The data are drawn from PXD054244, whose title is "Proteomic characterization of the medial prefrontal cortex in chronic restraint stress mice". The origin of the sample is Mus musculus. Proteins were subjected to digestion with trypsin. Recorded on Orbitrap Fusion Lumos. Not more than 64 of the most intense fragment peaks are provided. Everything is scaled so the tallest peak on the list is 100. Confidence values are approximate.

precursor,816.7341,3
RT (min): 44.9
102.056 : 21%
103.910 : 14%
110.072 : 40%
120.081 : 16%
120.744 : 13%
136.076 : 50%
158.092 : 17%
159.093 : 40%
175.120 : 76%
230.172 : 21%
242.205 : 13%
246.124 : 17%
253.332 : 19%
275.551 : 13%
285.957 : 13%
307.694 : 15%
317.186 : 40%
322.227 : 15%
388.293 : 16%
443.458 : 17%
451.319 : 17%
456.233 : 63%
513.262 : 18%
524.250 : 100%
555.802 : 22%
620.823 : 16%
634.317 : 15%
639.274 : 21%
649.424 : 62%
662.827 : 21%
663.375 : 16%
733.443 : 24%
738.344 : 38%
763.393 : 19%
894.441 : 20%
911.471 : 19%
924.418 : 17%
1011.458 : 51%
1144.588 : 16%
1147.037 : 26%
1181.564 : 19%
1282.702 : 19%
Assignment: [TMTpro]-RGDYDNLEGLSWVDYGER - confident
Formula: C101[13C]7H159N27[15N]2O36
Monoisotopic mass: 2447.1678 Da
Precursor mass error: +5.2 ppm
Matched intensity: 57%
Order not fixed by the main ion series: R1-D3, Y4-D5, L7-E8, Y15-E17
Annotated peaks: 524.25 y4; 175.12 y1; 456.23 b5 2+; 1011.46 y8; 136.08 immonium Y; 159.09 immonium W; 317.19 b3 2+; 738.34 y6; 662.83 b9 2+; 639.27 y5; 102.06 immonium E; 894.44 b5-NH3; 1181.56 y10; 911.47 b5; 513.26 b6 2+; 158.09 y1-NH3; 924.42 y7; 634.32 b8 2+